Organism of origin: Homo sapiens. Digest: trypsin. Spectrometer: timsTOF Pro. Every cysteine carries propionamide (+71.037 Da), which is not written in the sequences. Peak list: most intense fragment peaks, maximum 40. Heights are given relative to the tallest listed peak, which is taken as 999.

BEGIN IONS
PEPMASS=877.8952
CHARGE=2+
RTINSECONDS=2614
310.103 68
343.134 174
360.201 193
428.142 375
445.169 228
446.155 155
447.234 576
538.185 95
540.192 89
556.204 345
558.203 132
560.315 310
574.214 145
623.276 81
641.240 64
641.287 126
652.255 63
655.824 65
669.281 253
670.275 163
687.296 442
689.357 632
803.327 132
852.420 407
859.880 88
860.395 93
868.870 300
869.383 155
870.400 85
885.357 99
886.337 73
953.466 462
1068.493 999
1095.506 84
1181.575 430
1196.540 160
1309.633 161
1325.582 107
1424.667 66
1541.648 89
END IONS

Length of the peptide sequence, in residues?
A total of 17 residues.

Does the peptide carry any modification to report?
No, nothing to report.

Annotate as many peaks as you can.
360.201 (y4), 428.142 (b5-H2O), 446.155 (b5), 447.234 (y5), 556.204 (b6-H2O), 560.315 (y6), 574.214 (b6), 669.281 (b7-H2O), 670.275 (b7-NH3), 687.296 (b7), 689.357 (y7), 852.420 (y8), 869.383 (prec-NH3++), 885.357 (b9-H2O), 886.337 (b9-NH3), 953.466 (y9), 1068.493 (y10), 1181.575 (y11), 1309.633 (y12), 1424.667 (y13)

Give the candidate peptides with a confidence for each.
1. EGSGDQIDTYELSGGAR (very strong)

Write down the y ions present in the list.
y4, y5, y6, y7, y8, y9, y10, y11, y12 and y13.

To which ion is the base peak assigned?
m/z 1068.493 is identified as y10, representing the last 10 residues (DTYELSGGAR), charge 1+.

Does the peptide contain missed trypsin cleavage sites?
None were missed.

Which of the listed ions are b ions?
b5, b6 and b7.